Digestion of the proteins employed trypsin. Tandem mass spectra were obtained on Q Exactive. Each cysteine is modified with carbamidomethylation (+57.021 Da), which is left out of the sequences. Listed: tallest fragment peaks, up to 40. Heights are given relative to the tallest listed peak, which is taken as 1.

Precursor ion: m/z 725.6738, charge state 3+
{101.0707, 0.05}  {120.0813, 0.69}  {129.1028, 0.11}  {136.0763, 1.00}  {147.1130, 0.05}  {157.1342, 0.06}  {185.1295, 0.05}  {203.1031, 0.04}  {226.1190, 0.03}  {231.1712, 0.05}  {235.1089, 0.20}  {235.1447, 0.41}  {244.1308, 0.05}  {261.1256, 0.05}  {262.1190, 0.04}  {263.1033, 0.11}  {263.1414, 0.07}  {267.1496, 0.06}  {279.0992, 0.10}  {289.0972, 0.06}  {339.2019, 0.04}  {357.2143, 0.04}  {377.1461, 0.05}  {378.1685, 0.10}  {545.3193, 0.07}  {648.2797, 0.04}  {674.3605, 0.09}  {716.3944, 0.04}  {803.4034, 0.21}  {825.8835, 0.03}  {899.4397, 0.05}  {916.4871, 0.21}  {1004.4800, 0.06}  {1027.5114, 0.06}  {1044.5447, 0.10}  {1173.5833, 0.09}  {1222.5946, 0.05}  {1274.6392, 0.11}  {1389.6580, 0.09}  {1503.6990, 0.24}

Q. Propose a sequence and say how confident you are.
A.
1. VYDFFNDTEQLEENRQK	very high

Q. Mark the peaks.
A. 147.1130 (y1) | 545.3193 (y4) | 674.3605 (y5) | 803.4034 (y6) | 916.4871 (y7) | 1044.5447 (y8) | 1173.5833 (y9) | 1274.6392 (y10) | 1389.6580 (y11) | 1503.6990 (y12) | 825.8835 (y13++) | 899.4397 (y14++) | 263.1414 (b2) | 378.1685 (b3) | 129.1028 (y1-H2O) | 1027.5114 (y8-NH3) | 235.1447 (a2) | 235.1089 (DF-CO internal) | 262.1190 (FN internal) | 263.1033 (DF internal) | 279.0992 (YD internal) | 377.1461 (FND internal) | 101.0707 (Imm-Q) | 120.0813 (Imm-F) | 136.0763 (Imm-Y)

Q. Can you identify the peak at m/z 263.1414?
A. m/z 263.1414 corresponds to b2, i.e. the first 2 residues (VY), charge 1+.

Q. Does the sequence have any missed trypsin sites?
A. Uncut after R15; total 1.

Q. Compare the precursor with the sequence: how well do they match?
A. Theoretical m/z = 725.6712, thus error = +3.6 ppm.